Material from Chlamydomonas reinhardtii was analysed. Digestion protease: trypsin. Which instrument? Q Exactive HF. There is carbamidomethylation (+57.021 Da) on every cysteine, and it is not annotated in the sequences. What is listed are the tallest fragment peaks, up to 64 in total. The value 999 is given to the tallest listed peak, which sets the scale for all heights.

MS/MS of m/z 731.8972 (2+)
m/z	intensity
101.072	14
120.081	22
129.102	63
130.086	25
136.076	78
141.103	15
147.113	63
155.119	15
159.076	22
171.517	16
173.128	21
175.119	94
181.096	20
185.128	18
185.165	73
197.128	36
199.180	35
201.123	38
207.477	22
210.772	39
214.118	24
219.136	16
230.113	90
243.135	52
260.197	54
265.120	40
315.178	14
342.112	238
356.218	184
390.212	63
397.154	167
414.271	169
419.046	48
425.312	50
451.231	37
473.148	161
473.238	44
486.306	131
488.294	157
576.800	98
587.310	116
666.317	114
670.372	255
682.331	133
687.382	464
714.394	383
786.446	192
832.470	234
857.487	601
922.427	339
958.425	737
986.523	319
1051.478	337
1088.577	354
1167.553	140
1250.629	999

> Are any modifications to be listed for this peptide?
No, none to report.

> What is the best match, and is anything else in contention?
VIYTEAVSNPTLR (confidence 99%)

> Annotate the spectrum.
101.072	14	unassigned
120.081	22	unassigned
129.102	63	unassigned
130.086	25	unassigned
136.076	78	immonium Y
141.103	15	unassigned
147.113	63	unassigned
155.119	15	unassigned
159.076	22	unassigned
171.517	16	unassigned
173.128	21	unassigned
175.119	94	y1
181.096	20	unassigned
185.128	18	unassigned
185.165	73	a2
197.128	36	unassigned
199.180	35	unassigned
201.123	38	unassigned
207.477	22	unassigned
210.772	39	unassigned
214.118	24	unassigned
219.136	16	unassigned
230.113	90	unassigned
243.135	52	unassigned
260.197	54	unassigned
265.120	40	unassigned
315.178	14	unassigned
342.112	238	unassigned
356.218	184	unassigned
390.212	63	unassigned
397.154	167	unassigned
414.271	169	unassigned
419.046	48	unassigned
425.312	50	unassigned
451.231	37	unassigned
473.148	161	unassigned
473.238	44	unassigned
486.306	131	y4
488.294	157	unassigned
576.800	98	unassigned
587.310	116	unassigned
666.317	114	unassigned
670.372	255	unassigned
682.331	133	unassigned
687.382	464	y6
714.394	383	unassigned
786.446	192	y7
832.470	234	unassigned
857.487	601	y8
922.427	339	unassigned
958.425	737	unassigned
986.523	319	y9
1051.478	337	unassigned
1088.577	354	unassigned
1167.553	140	unassigned
1250.629	999	y11

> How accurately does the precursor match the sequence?
theoretical_mz=731.8986; error=-2.0 ppm.

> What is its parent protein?
Uncharacterized protein (CHLRE_10g426152v5, A0A2K3D9I8), residues 161 to 173.